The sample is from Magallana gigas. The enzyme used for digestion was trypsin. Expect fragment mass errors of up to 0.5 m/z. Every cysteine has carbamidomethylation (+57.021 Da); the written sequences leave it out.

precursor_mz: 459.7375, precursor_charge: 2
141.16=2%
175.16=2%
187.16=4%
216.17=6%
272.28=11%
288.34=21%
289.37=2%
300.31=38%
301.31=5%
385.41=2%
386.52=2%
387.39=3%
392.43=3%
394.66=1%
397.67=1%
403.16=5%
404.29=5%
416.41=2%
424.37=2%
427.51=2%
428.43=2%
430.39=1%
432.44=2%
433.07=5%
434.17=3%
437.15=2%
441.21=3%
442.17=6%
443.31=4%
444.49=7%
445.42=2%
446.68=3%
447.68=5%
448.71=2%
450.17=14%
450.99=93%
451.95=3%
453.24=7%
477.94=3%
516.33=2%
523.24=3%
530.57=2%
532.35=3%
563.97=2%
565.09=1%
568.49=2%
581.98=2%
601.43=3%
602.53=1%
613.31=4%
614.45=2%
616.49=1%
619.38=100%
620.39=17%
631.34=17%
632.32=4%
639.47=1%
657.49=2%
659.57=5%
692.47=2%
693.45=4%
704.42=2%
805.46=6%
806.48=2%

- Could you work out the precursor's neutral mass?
  917.460 Da, i.e. (m/z − 1.00728) × 2.

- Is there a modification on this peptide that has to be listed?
  No modification to report.

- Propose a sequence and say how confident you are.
  1) IWSEDIR, 99%

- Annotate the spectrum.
  y1	175.16
a2	272.28
y2	288.34
b2	300.31
b3	387.39
precursor-H2O++	450.99
b4	516.33
y4	532.35
y5-H2O	601.43
b5-H2O	613.31
b5-H2O iso1	614.45
y5	619.38
y5 iso1	620.39
b5	631.34
b5 iso1	632.32
y6	805.46
y6 iso1	806.48

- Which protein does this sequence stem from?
  Dynein intermediate chain 3, ciliary (A0A8W8KHQ8), residues 389 to 395 (other genes whose proteins hold it: 2).